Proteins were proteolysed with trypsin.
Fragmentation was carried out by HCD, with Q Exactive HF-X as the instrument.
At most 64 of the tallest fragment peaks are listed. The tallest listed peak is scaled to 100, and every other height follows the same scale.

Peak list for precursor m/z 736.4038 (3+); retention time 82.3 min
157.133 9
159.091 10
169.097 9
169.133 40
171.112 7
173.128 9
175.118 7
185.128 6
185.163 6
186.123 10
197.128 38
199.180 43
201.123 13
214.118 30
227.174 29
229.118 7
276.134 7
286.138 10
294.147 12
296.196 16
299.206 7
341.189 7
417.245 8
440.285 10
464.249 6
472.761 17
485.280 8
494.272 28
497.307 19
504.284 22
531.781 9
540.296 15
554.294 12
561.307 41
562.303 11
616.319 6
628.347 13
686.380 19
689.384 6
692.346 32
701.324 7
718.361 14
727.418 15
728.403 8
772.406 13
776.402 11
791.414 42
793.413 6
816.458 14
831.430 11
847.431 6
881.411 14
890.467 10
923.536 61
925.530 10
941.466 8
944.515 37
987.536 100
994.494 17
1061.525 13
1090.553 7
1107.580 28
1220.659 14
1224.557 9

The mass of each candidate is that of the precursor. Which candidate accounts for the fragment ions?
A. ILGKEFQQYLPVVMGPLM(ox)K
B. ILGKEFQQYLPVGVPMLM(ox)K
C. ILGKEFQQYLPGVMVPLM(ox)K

A, peptide ILGKEFQQYLPVVMGPLM(ox)K.

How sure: 99%
Peak identities:
y2: 294.147
y4: 504.284
y5: 561.307
y6: 692.346
y7: 791.414
y9: 987.536
y9(2+): 494.272
b2: 227.174
b7: 816.458
b8: 944.515
b8(2+): 472.761
b9: 1107.580
b9(2+): 554.294
b10: 1220.659
y2-H2O: 276.134
y4-CH4SO: 440.285
y5-CH4SO: 497.307
y6-CH4SO: 628.347
y7-CH4SO: 727.418
y9-CH4SO: 923.536
b8-NH3(2+): 464.249
b9-NH3: 1090.553
a2: 199.180
int. PV-CO: 169.133
int. LG: 171.112
int. GK: 186.123
int. PV: 197.128
int. PVV: 296.196
int. LGK: 299.206